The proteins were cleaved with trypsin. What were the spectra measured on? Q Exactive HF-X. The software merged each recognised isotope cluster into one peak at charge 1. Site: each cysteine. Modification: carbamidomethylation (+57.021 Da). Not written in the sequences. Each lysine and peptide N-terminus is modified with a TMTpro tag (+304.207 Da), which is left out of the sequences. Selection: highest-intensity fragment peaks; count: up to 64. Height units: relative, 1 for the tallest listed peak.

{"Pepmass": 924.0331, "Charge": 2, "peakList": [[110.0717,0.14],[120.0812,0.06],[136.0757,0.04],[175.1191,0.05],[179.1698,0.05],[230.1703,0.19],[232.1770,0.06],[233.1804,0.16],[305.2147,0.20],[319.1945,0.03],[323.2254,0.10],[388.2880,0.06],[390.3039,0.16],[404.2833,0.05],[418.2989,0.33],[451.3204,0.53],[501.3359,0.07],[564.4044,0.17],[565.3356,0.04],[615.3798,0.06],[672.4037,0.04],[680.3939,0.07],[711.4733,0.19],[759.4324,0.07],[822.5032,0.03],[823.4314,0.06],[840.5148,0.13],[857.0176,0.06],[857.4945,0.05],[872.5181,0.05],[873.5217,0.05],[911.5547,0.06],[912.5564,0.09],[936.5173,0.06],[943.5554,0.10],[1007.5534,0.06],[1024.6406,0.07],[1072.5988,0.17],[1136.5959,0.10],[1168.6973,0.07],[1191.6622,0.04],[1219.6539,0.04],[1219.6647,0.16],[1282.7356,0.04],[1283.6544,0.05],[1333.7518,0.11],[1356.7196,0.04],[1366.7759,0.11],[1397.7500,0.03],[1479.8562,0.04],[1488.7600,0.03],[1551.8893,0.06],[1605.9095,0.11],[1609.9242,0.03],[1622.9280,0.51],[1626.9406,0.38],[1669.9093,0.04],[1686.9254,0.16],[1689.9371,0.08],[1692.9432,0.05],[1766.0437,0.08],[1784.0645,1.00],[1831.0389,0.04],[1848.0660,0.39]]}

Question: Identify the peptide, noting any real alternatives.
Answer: LM[Oxidation]NGSLAEFIK
Confidence: almost certain, 99%
Other candidates: none in contention

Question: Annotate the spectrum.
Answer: 451.3204 y1 | 418.2989 b1 | 305.2147 intact tag | 711.4733 y3 | 1072.5988 b8-CH4SO | 564.4044 y2 | 390.3039 a1 | 1219.6647 b9-CH4SO | 840.5148 y4 | 1136.5959 b8 | 943.5554 b7-CH4SO | 759.4324 b5-CH4SO | 1168.6973 y8 | 1024.6406 y6 | 501.3359 b2-CH4SO | 911.5547 y5 | 120.0812 immonium F | 823.4314 b5 | 615.3798 b3-CH4SO | 936.5173 b6 | 1007.5534 b7 | 873.5217 b6-CH4SO+i | 872.5181 b6-CH4SO | 1283.6544 b9 | 672.4037 b4-CH4SO | 565.3356 b2 | 1282.7356 y9 | 822.5032 y4-H2O